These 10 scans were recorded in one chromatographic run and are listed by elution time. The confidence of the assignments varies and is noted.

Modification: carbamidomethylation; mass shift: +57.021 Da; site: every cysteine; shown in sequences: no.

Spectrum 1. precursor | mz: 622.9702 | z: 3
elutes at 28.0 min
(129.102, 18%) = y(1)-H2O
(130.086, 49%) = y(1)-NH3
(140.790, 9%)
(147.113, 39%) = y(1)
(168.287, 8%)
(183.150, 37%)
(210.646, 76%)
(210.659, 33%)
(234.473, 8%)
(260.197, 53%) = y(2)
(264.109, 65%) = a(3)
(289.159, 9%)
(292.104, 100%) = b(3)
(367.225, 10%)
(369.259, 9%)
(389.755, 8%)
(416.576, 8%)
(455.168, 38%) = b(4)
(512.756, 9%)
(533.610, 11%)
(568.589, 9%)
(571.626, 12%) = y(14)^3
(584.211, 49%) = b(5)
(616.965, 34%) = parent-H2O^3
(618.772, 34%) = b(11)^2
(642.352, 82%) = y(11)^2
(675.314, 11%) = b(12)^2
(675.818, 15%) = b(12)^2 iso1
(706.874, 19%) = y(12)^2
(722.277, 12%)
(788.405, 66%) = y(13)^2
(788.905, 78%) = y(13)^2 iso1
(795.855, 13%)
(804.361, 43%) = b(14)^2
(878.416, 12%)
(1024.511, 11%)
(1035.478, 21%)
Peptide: GN[-17.0265]HYEPRPSSQIEEIK (confidence 0.40); else anything else (confidence 0.60)

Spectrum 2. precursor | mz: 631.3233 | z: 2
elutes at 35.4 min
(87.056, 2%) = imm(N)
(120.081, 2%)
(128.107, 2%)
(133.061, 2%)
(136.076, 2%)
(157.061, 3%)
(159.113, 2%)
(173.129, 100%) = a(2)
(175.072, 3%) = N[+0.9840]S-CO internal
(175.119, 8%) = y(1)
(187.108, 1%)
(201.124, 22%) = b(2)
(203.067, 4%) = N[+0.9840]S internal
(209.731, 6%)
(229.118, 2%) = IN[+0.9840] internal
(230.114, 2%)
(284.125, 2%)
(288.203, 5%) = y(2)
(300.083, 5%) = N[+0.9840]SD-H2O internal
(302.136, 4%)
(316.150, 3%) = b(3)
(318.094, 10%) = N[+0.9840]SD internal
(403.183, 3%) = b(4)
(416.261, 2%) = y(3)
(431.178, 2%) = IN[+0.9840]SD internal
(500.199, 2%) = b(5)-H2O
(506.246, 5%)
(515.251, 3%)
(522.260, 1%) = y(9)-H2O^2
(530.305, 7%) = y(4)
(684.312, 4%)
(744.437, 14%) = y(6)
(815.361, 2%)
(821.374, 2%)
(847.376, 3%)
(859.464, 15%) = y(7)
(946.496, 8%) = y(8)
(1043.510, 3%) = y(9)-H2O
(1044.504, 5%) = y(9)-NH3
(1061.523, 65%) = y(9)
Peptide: SIN[+0.9840]SDITNQIR (confidence 0.99)

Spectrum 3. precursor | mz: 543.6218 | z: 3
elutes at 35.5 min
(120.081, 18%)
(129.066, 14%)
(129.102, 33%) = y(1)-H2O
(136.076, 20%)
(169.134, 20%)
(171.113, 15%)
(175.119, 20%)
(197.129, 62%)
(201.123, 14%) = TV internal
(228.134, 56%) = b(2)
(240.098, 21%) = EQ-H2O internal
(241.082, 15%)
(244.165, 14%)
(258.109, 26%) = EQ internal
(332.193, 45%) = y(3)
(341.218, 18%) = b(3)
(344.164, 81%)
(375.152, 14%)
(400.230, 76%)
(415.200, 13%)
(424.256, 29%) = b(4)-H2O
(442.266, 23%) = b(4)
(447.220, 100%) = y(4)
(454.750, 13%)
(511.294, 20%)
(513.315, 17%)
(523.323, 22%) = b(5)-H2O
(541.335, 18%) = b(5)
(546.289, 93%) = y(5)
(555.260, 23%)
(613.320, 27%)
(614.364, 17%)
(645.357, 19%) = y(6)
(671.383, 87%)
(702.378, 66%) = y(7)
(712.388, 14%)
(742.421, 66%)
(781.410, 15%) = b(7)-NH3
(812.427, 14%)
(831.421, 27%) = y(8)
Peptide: VQLTVEQEGVVN[+0.9840]GQK (confidence 0.99)

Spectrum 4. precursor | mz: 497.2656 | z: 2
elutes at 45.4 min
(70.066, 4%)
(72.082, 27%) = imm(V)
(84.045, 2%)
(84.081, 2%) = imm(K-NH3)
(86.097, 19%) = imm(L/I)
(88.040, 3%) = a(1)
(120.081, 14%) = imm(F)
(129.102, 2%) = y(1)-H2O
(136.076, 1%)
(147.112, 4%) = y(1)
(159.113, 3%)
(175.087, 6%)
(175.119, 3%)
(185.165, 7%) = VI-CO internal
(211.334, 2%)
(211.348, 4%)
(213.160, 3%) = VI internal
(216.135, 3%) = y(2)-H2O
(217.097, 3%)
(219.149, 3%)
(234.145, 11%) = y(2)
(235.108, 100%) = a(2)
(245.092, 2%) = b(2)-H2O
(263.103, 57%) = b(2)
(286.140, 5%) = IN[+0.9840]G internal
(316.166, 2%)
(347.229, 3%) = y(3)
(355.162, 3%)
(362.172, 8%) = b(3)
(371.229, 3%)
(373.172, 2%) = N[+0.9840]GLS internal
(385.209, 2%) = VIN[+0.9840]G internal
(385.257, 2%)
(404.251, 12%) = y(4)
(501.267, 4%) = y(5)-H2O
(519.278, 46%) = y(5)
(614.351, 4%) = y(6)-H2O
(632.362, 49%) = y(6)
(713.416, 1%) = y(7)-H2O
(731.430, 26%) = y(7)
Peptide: DFVIN[+0.9840]GLSK (confidence 0.99)

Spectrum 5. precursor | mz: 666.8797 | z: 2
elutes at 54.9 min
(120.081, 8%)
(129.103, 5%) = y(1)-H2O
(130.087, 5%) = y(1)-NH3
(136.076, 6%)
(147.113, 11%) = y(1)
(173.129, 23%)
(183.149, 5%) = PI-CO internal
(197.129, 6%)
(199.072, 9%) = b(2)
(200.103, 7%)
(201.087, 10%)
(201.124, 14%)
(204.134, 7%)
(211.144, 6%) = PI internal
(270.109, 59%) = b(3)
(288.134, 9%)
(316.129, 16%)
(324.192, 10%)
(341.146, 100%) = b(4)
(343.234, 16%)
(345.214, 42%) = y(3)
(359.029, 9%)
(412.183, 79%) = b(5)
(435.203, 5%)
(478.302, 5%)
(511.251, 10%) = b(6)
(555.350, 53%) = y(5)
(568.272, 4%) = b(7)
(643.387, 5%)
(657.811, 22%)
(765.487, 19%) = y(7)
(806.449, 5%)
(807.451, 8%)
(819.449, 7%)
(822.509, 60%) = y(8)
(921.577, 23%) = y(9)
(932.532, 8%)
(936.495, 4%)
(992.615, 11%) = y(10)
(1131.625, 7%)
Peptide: TN[-17.0265]AAAVGPIPLPTK (confidence 0.70); else anything else (confidence 0.30)

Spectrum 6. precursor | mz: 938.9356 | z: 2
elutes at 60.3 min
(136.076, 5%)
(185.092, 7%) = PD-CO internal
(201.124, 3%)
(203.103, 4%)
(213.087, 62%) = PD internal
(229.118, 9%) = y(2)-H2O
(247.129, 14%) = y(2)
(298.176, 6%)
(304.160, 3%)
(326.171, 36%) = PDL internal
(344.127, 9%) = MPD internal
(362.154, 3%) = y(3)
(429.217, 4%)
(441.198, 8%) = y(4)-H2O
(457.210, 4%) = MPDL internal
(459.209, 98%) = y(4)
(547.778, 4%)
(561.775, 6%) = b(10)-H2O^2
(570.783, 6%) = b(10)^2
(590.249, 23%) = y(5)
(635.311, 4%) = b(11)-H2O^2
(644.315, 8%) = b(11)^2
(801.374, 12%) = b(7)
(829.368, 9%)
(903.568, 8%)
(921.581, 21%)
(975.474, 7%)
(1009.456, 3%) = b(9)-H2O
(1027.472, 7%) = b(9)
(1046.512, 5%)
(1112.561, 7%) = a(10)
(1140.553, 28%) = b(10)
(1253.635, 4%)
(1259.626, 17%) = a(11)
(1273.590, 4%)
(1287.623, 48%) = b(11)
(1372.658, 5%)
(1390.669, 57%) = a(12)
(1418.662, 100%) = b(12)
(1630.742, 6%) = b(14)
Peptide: GIDRETEPT[+27.9949]LFMPDLD (confidence 0.20); else GIDRET[+27.9949]EPTLFMPDLD (confidence 0.15); else anything else (confidence 0.65)

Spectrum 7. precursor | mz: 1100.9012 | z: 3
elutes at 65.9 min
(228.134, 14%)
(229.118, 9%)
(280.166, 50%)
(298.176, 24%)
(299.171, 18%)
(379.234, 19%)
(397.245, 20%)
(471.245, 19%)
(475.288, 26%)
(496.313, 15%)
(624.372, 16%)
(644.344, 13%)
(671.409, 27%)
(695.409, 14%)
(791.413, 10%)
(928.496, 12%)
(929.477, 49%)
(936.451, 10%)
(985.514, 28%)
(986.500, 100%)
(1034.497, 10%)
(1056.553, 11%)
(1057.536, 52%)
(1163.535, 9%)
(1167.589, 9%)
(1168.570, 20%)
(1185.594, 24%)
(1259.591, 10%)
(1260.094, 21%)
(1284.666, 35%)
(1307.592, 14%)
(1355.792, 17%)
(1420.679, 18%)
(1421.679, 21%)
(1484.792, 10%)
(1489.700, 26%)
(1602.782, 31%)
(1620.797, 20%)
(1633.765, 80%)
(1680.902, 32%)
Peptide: no confident match

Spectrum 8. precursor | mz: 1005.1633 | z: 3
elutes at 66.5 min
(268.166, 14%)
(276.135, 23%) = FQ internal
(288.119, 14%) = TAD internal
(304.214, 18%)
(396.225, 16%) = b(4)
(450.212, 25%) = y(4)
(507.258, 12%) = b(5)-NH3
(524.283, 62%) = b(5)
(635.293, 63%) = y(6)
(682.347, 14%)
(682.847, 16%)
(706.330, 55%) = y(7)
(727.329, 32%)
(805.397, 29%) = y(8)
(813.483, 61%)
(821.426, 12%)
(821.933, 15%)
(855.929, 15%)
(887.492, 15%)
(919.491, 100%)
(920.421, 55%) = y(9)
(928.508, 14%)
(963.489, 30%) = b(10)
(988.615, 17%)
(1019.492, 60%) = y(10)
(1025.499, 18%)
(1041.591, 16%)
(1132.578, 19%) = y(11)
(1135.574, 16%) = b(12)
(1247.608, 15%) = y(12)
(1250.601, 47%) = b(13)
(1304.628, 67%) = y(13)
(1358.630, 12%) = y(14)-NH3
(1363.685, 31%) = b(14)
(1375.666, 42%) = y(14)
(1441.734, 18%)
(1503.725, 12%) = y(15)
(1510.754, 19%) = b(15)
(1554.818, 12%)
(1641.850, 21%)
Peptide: APNLQPGDAVTADIFQAGDLVDVAGQSMGR (confidence 0.99)

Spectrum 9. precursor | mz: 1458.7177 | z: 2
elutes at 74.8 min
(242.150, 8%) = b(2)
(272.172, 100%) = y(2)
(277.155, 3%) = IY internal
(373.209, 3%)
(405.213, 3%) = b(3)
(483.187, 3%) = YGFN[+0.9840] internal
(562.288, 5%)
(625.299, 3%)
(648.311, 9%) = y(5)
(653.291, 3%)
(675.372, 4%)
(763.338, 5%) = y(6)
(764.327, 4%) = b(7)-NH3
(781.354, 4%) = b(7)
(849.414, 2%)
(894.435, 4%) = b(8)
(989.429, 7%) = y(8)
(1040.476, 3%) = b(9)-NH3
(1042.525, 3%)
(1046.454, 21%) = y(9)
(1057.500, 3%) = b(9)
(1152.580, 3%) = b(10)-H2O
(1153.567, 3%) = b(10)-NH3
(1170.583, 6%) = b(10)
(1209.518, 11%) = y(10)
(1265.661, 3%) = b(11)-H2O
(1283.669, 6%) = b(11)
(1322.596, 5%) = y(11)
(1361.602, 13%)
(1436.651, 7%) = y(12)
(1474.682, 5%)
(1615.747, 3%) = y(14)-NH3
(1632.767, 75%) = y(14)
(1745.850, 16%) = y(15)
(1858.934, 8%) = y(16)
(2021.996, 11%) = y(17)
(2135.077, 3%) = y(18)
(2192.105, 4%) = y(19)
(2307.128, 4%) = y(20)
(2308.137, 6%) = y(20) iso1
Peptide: LQYGFN[+0.9840]GIYLLPVNLYGPEDNFDPR picked at isotope +1 (confidence 0.90)

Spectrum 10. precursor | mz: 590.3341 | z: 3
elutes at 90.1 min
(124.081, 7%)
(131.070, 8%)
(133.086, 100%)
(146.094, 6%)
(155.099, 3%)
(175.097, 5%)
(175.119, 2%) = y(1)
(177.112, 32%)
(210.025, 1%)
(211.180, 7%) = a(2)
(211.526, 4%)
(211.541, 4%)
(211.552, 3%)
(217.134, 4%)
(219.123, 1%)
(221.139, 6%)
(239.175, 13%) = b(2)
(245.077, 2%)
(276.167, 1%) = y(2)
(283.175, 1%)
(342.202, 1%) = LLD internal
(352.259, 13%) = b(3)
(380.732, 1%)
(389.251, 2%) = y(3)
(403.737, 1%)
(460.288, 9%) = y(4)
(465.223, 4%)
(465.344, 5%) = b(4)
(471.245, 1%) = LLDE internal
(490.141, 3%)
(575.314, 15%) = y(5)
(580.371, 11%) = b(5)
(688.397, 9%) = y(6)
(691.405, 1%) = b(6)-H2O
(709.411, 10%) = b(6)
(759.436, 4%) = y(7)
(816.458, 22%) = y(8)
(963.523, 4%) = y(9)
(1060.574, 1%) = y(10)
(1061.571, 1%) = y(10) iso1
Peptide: [+26.0157]-VLLLDEPFGALDALTR (confidence 0.85); else anything else (confidence 0.15)

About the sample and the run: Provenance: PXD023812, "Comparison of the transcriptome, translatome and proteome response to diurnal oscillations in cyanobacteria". This one is from Synechocystis sp. PCC 6803 substr. GT-I. Recorded for this sample: strain: PCC 6803 substrain GT-I; material: cells; medium: BG-11; setting: turbidostat photobioreactor, artificial day-night light regime, 7% CO2. Protease: trypsin. Acquired on Q Exactive HF with HCD.